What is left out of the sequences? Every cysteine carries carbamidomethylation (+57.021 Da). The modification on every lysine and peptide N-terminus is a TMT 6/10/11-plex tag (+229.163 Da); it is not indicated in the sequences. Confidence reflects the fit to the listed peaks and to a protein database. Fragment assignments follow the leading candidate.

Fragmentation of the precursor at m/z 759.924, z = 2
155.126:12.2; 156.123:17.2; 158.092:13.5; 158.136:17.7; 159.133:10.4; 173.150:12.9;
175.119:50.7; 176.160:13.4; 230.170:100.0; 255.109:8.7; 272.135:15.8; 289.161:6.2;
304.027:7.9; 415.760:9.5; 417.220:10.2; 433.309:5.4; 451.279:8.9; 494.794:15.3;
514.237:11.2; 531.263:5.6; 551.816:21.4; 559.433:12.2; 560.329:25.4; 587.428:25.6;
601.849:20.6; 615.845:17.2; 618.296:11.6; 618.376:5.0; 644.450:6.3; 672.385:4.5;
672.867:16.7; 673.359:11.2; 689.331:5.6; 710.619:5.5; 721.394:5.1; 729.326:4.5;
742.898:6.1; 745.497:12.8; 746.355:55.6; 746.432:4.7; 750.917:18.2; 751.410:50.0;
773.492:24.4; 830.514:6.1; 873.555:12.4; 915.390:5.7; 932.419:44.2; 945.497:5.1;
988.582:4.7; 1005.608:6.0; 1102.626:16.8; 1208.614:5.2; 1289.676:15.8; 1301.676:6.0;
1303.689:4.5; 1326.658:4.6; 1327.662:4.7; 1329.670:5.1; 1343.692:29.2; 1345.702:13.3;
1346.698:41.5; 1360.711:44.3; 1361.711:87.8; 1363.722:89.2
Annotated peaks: y1 +R = 175.119, y2 +N = 289.161, y3 +Q = 417.220, y4 +N = 531.263, y5 +S = 618.296, y6 +A = 689.331, y7 +G = 746.355, y9 +GE = 932.419, b1 +K = 587.428, b2 +G = 644.450, b3 +E = 773.492, b4 +G = 830.514, b5²⁺ +A = 451.279, b6 +S = 988.582, b6²⁺ = 494.794, b7 +N = 1102.626, b7²⁺ = 551.816, b8²⁺ +Q = 615.845, b9²⁺ +N = 672.867, y1-NH3 = 158.092, y2-NH3 = 272.135, y4-NH3 = 514.237, y7-NH3 = 729.326, y9-NH3 = 915.390, a1 = 559.433, a3 = 745.497, parent-H2O²⁺ = 750.917, parent-NH3²⁺ = 751.410, cleaved tag = 230.170
Candidate: KGEGASNQNR
Estimated probability: 99%
Close rivals: none
Modifications: only the fixed ones | Formula: C56[13C]8H109N19[15N]2O21 | Species: Mus musculus | Measured neutral mass: 1517.833 Da | Residues whose order the peaks leave open: none

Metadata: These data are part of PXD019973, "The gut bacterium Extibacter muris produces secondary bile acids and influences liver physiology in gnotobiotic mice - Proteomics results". Organism(s): Mus musculus. Enzyme: trypsin. The peptides were measured on Q Exactive HF.